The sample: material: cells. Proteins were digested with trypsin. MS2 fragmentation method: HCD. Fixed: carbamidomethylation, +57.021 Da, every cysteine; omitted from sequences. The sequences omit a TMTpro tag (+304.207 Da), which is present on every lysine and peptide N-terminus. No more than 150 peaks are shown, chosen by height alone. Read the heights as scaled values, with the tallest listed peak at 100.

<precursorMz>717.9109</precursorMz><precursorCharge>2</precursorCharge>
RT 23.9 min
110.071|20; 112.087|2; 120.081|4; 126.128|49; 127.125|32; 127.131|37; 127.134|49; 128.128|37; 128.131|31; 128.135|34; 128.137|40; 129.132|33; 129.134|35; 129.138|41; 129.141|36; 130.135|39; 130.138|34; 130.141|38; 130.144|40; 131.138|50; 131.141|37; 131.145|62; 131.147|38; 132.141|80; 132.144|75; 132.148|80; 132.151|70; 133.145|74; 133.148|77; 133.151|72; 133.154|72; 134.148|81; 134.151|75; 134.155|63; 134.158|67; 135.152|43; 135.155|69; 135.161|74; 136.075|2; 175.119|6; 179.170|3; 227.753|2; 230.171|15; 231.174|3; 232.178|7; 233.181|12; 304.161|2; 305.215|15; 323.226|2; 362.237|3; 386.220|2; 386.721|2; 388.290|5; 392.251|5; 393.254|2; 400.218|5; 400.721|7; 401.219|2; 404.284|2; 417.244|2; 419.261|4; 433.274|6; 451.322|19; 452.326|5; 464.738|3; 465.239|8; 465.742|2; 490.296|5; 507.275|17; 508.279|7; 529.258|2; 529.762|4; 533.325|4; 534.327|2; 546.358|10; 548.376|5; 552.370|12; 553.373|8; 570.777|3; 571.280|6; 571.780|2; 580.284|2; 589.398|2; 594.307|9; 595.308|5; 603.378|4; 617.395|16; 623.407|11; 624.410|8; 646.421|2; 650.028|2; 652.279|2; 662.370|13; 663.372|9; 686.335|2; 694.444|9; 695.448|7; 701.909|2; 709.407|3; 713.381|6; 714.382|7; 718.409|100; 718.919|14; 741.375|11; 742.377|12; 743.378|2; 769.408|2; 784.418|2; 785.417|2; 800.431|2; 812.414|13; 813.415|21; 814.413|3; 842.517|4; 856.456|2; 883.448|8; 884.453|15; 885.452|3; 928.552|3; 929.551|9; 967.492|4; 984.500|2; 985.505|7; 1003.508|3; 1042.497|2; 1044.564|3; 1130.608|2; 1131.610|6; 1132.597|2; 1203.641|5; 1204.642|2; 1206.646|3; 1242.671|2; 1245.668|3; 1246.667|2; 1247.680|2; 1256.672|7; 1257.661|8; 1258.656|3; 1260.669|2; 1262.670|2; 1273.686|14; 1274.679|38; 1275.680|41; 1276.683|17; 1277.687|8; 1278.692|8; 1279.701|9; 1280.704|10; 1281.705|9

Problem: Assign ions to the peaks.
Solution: 134.148 = reporter | 132.141 = reporter | 132.148 = reporter | 133.148 = reporter | 134.151 = reporter | 132.144 = reporter | 135.161 = reporter | 133.145 = reporter | 133.151 = reporter | 133.154 = reporter | 132.151 = reporter | 135.155 = reporter | 134.158 = reporter | 134.155 = reporter | 131.145 = reporter | 131.138 = reporter | 126.128 = reporter | 127.134 = reporter | 135.152 = reporter | 129.138 = reporter | 130.144 = reporter | 128.137 = reporter | 130.135 = reporter | 131.147 = reporter | 130.141 = reporter | 127.131 = reporter | 128.128 = reporter | 131.141 = reporter | 129.141 = reporter | 129.134 = reporter | 130.138 = reporter | 128.135 = reporter | 129.132 = reporter | 127.125 = reporter | 128.131 = reporter | 451.322 = y1 | 507.275 = b2 | 305.215 = tag ion | 812.414 = b5 | 552.370 = y2 | 623.407 = y3 | 741.375 = b4 | 594.307 = b3 | 694.444 = y4 | 883.448 = b6 | 553.373 = y2 isotope | 624.410 = y3 isotope | 695.448 = y4 isotope | 508.279 = b2 isotope | 713.381 = a4 | 452.326 = y1 isotope | 392.251 = b1 | 595.308 = b3 isotope | 120.081 = F immonium | 928.552 = y6 | 984.500 = b7 | 784.418 = a5 | 785.417 = a5 isotope | 393.254 = b1 isotope

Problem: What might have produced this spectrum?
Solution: SDSFAATK
Match probability: 99%

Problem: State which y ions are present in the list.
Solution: y1, y2, y3, y4 and y6.

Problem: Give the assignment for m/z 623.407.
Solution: The ion observed at m/z 623.407 is y3. It represents the last 3 residues (ATK), charge 1+.

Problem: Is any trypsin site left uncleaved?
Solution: None present.